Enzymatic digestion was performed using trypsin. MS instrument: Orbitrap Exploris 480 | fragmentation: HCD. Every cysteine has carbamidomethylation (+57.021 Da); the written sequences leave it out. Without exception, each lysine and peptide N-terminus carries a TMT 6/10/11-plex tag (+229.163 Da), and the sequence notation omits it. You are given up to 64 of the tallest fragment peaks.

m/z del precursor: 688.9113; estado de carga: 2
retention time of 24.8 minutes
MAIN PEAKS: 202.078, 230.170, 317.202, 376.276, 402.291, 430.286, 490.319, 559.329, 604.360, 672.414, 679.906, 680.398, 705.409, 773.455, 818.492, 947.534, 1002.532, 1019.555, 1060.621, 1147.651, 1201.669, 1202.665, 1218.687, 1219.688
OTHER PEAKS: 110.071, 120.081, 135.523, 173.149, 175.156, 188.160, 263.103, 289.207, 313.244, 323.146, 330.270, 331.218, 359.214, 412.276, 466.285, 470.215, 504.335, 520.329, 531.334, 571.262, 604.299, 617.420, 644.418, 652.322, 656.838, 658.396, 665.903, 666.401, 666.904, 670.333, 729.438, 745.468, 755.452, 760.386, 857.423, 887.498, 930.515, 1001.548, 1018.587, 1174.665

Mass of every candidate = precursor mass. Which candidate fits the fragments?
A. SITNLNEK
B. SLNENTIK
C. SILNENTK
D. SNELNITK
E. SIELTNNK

E - SIELTNNK.

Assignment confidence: confident, 99%
What each peak is: cleaved tag 230.170, b3 559.329, b1 317.202, parent-NH3^2 680.398, y4 705.409, y5 818.492, y6 947.534, y1 376.276, b4 672.414, y3 604.360, parent-H2O^2 679.906, b2 430.286, y7 1060.621, b5 773.455, y2 490.319, a2 402.291, b6 887.498, b7 1001.548, a1 289.207, a3 531.334, a4 644.418, b5-H2O 755.452, y6-NH3 930.515, a5 745.468, b2-H2O 412.276